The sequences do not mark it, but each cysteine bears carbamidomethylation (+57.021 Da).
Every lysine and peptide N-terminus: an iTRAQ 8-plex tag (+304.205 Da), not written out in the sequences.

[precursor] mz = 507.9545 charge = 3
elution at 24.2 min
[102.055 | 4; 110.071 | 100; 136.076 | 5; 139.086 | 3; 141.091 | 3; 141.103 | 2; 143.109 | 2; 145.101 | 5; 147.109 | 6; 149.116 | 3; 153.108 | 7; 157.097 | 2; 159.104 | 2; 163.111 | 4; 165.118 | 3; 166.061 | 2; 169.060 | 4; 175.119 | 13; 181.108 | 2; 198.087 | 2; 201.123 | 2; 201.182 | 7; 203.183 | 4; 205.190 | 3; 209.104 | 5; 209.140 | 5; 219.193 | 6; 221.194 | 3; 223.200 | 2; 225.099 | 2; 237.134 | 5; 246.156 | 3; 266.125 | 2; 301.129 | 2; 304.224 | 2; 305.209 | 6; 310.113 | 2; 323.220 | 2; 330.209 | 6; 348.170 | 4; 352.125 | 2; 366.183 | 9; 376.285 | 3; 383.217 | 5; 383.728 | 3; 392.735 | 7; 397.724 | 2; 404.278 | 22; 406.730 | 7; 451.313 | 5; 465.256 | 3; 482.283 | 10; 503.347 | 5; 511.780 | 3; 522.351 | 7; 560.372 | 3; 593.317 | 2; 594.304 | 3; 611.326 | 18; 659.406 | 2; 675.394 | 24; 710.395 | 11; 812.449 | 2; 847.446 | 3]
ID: VVGDHVEVHAR
Conf.: 99%
Alternatives: n/a
PTMs: only the fixed ones; Theoretical neutral mass: 1520.8366 Da; Mass error: +3.3 ppm; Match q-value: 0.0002; Measured neutral mass: 1520.842 Da; Stretches of unproven order: none
Assignments:
[102.055 | 4 immonium E; 110.071 | 100 immonium H; 136.076 | 5 none; 139.086 | 3 none; 141.091 | 3 none; 141.103 | 2 none; 143.109 | 2 none; 145.101 | 5 none; 147.109 | 6 none; 149.116 | 3 none; 153.108 | 7 none; 157.097 | 2 int. VG; 159.104 | 2 none; 163.111 | 4 none; 165.118 | 3 none; 166.061 | 2 none; 169.060 | 4 none; 175.119 | 13 y1; 181.108 | 2 int. HA-28; 198.087 | 2 none; 201.123 | 2 none; 201.182 | 7 none; 203.183 | 4 none; 205.190 | 3 none; 209.104 | 5 int. HA; 209.140 | 5 int. HV-28; 219.193 | 6 none; 221.194 | 3 none; 223.200 | 2 none; 225.099 | 2 none; 237.134 | 5 int. HV; 246.156 | 3 y2; 266.125 | 2 none; 301.129 | 2 none; 304.224 | 2 none; 305.209 | 6 none; 310.113 | 2 int. GDH; 323.220 | 2 none; 330.209 | 6 none; 348.170 | 4 none; 352.125 | 2 none; 366.183 | 9 y3-17; 376.285 | 3 a1; 383.217 | 5 y3; 383.728 | 3 none; 392.735 | 7 none; 397.724 | 2 b5-18(2+); 404.278 | 22 b1; 406.730 | 7 b5(2+); 451.313 | 5 none; 465.256 | 3 y4-17; 482.283 | 10 y4; 503.347 | 5 b2; 511.780 | 3 b7-18(2+); 522.351 | 7 none; 560.372 | 3 b3; 593.317 | 2 y5-18; 594.304 | 3 y5-17; 611.326 | 18 y5; 659.406 | 2 none; 675.394 | 24 b4; 710.395 | 11 y6; 812.449 | 2 b5; 847.446 | 3 y7]

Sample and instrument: The sample was taken from Capra hircus. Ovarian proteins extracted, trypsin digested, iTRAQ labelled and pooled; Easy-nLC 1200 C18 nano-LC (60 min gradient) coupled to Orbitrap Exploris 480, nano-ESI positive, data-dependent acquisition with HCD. Sample details: strain: Anhui white goat; material: ovary; itraq mix: prepubertal and pubertal ovaries. The proteins underwent trypsin digestion.